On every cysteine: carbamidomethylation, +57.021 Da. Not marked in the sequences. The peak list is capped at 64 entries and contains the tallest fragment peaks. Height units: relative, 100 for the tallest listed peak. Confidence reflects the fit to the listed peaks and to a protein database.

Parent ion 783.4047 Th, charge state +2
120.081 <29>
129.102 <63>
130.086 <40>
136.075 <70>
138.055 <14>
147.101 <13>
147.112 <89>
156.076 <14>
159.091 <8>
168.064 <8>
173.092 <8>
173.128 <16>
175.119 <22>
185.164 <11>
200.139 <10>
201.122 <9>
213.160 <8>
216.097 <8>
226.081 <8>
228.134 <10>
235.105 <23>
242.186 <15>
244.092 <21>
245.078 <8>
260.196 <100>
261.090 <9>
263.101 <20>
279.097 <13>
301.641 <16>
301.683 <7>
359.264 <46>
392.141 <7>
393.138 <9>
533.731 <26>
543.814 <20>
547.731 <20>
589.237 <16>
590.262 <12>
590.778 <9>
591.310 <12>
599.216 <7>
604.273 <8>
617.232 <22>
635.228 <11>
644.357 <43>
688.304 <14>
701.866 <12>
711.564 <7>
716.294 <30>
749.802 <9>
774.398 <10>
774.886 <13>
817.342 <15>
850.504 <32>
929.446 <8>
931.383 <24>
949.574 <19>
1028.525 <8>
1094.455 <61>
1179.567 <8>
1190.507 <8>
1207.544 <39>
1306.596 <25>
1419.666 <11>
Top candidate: YDGGSHVTNYIVLK
Estimated confidence: almost certain, 99%
Formula: C71H108N18O22 | Monoisotopic mass: 1564.7886 Da | Error: +4.0 ppm | Backbone bonds with an ion: 12 of 13 | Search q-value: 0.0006 | Protein: Titin (Ttn, A2ASS6) | Species: Mus musculus
Annotated peaks: y1-H2O = 129.102; y1-NH3 = 130.086; Y immonium = 136.075; y1 = 147.112; int(VT-CO) = 173.128; int(IV-CO) = 185.164; int(VT) = 201.122; int(IV) = 213.160; int(TN) = 216.097; y2-H2O = 242.186; y2 = 260.196; b2-H2O = 261.090; b2 = 279.097; y3 = 359.264; b4 = 393.138; y9^2 = 543.814; b10^2 = 547.731; a6 = 589.237; b6-H2O = 599.216; b11^2 = 604.273; b6 = 617.232; y12^2 = 644.357; a7 = 688.304; y13^2 = 701.866; b7 = 716.294; parent-H2O^2 = 774.398; parent-NH3^2 = 774.886; b8 = 817.342; y7 = 850.504; b9 = 931.383; y8 = 949.574; b10 = 1094.455; b11-NH3 = 1190.507; b11 = 1207.544; b12 = 1306.596; b13 = 1419.666

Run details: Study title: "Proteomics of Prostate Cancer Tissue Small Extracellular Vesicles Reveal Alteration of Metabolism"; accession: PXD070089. Sample organism: Mus musculus. The sample: material: prostate tissue small extracellular vesicles; extract: ultracentrifugation with iodixanol density cushion. Enzymatic digestion was performed using trypsin. The peptide ions were fragmented by HCD; the mass spectrometer was Q Exactive HF.